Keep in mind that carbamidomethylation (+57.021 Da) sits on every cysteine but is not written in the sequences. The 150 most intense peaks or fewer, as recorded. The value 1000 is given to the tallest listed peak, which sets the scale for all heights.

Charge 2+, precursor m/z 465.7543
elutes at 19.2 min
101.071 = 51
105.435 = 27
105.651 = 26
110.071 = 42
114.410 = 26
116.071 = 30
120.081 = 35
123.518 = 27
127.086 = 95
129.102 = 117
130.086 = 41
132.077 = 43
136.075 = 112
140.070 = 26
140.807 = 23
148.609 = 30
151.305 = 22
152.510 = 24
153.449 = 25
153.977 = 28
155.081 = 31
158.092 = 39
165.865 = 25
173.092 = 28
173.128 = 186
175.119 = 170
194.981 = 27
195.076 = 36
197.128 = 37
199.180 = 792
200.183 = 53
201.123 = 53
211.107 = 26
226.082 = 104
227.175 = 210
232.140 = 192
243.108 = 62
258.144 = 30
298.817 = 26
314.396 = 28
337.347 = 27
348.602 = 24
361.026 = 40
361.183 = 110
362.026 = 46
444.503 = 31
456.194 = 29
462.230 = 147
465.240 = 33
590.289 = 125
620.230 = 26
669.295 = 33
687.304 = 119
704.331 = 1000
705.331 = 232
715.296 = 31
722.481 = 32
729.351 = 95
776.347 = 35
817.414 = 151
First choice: IINQTEGR 99%
Modifications: none | Molecular formula: C38H67N13O14 | Monoisotopic mass: 929.4930 Da | Precursor mass error: +1.1 ppm | Species: Brugia malayi | Observed mass: 929.494 Da | Peptide ends: one end was not made by the enzyme
Assignments: 101.071: Imm-Q, 158.092: y1-NH3, 175.119: y1, 199.180: a2, 200.183: a2 M+1, 227.175: b2, 232.140: y2, 243.108: internal NQ, 361.183: y3, 462.230: y4, 590.289: y5, 687.304: y6-NH3, 704.331: y6, 705.331: y6 M+1, 817.414: y7

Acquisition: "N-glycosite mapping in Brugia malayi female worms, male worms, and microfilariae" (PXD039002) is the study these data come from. Organism: Brugia malayi. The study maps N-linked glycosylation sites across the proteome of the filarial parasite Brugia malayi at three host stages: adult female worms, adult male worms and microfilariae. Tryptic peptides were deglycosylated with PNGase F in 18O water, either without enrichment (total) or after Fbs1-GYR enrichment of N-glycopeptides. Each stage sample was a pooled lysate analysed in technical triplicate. Experimental condition: material: whole worms; time: adult female; treatment: PNGase F deglycosylation in 18O water; extract: total tryptic peptides (no enrichment). Protease: trypsin. Acquisition details: instrument Q Exactive, fragmentation HCD.